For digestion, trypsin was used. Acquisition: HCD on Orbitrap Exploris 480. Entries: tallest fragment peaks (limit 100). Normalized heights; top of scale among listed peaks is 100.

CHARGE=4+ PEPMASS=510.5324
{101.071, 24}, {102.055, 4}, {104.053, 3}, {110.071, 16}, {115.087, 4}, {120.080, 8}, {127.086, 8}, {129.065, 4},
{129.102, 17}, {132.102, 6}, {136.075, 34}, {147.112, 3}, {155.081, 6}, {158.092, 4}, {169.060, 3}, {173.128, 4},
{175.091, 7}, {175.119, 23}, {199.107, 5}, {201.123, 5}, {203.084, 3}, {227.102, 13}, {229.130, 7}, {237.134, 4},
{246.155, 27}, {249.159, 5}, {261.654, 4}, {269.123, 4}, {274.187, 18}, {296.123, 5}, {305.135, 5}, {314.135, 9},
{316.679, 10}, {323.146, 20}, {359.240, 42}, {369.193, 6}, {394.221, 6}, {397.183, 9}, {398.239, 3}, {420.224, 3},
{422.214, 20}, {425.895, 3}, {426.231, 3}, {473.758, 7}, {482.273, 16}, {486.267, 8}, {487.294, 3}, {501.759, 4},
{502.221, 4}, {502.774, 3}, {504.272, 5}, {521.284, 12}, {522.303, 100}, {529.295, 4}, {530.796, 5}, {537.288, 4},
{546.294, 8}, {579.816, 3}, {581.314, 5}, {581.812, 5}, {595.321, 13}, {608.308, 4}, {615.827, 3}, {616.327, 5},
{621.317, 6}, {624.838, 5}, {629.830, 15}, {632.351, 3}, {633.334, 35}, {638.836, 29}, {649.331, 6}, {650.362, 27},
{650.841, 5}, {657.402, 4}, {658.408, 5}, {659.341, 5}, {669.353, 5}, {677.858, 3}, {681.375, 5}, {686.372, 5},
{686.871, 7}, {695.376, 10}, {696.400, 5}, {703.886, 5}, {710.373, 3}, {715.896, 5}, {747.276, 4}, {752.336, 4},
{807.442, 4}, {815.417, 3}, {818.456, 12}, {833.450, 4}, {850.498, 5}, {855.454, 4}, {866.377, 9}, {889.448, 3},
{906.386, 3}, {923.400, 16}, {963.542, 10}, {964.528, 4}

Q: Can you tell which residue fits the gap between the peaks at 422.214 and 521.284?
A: The gap comes to 99.070. The residue that fits is valine (V), residue mass 99.068.

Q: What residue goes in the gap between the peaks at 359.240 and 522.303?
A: A difference of 163.063 is observed; it matches tyrosine (Y), residue mass 163.063.

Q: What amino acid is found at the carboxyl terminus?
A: Arginine, written R.

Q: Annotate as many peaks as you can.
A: imm(Q) 101.071 | imm(E) 102.055 | imm(H) 110.071 | imm(Y) 136.075 | a2 158.092 | b2-NH3 169.060 | int. SL-CO 173.128 | y1 175.119 | int. PE-CO 199.107 | int. SL 201.123 | int. PE 227.102 | y2-NH3 229.130 | int. HV 237.134 | y2 246.155 | y4²⁺ 261.654 | int. PES-H2O 296.123 | b3-H2O 305.135 | int. PES 314.135 | b3 323.146 | y3 359.240 | a4 394.221 | b4 422.214 | b12³⁺ 426.231 | b9-NH3²⁺ 473.758 | b9²⁺ 482.273 | b5 521.284 | y4 522.303 | b10²⁺ 530.796 | b11²⁺ 595.321 | b6 608.308 | b12-H2O²⁺ 629.830 | y5-NH3 633.334 | b12²⁺ 638.836 | y5 650.362 | b13-H2O²⁺ 686.372 | b13-NH3²⁺ 686.871 | b13²⁺ 695.376 | y7-NH3 833.450 | b9 963.542

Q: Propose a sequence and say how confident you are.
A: GQHVVSKLNPESLQYLAR, 99%

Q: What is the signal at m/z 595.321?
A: m/z: 595.321 | Ion: b11²⁺ | Description: the first 11 residues (GQHVVSKLNPE), charge 2+

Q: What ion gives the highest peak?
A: m/z 522.303, ion y4, the last 4 residues (YLAR), charge 1+.

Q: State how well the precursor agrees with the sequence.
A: m/z (calc) = 510.5313; error = +2.2 ppm.